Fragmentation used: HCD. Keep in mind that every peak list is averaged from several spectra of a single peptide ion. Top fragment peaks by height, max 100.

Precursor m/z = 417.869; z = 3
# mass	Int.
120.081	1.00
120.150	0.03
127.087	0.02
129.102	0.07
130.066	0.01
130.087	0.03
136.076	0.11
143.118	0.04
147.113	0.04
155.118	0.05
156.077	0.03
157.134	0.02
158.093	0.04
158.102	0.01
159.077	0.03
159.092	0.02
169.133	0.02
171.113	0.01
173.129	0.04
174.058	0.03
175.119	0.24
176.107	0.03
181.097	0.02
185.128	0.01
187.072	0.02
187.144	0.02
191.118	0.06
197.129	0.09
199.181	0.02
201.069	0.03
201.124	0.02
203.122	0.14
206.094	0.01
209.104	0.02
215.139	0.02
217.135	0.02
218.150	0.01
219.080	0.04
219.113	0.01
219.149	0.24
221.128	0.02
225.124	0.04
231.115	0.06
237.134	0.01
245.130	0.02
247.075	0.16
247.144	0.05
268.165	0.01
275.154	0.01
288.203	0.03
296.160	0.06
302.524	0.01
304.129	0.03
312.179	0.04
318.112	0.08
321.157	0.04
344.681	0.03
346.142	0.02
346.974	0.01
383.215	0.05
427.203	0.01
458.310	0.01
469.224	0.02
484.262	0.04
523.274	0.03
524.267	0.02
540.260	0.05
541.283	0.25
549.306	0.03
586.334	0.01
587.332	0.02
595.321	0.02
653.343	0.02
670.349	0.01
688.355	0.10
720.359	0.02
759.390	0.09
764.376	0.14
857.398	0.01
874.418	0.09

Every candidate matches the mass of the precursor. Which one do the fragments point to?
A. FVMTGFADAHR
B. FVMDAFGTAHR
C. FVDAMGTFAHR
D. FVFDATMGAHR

B fits best.

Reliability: 99%
Ion assignments:
F immonium 120.081
y1-NH3 158.093
int. GT 159.077
y1 175.119
int. DA 187.072
int. AF-CO 191.118
int. VM-CO 203.122
int. AH 209.104
int. MD-CO 219.080
int. AF 219.113
a2 219.149
int. VM 231.115
int. MD 247.075
b2 247.144
y2 312.179
int. MDA 318.112
y6^2+ 344.681
int. VMD 346.142
y3 383.215
y4 484.262
y5-H2O 523.274
y5 541.283
y6-H2O 670.349
y6 688.355
y7 759.390
y8-NH3 857.398
y8 874.418